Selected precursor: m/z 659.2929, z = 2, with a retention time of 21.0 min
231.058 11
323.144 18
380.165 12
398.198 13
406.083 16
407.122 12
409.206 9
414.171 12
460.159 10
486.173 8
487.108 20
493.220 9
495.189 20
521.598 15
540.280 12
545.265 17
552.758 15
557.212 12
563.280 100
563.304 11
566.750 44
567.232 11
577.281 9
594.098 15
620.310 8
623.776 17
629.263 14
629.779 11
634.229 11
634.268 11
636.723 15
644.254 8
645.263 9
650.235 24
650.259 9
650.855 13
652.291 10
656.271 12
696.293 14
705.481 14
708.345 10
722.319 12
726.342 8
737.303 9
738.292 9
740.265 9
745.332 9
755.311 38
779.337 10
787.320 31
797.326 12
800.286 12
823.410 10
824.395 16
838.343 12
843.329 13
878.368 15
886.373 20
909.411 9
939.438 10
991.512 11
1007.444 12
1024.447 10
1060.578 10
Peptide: ANHGDPYPFDGK
Estimated confidence: firm
Next best: none in contention
Modifications: none; Formula: C59H80N16O19; Calculated mass: 1316.5786 Da; Share of listed intensity explained: 33%; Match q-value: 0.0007; From protein: Matrix metalloproteinase-9 (mmp9, A0A8D0CVQ8); Residues: 175-186; Measured neutral mass: 1316.571 Da; Order not fixed by the main ion series: P8-K12
Annotation: y5 563.280; y6 726.342; y7 823.410; y10++ 566.750; y11++ 623.776; b3 323.144; b4 380.165; b5 495.189; b7 755.311; y5-H2O 545.265; y6-H2O 708.345; b7-H2O 737.303; b7-NH3 738.292

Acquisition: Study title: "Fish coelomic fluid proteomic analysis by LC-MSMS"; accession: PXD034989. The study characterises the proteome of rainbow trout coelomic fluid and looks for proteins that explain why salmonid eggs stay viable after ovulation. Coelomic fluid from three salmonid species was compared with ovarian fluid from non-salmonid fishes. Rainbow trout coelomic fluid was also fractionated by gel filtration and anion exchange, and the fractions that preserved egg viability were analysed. Digestion: trypsin. The experiment used timsTOF Pro as its mass spectrometer.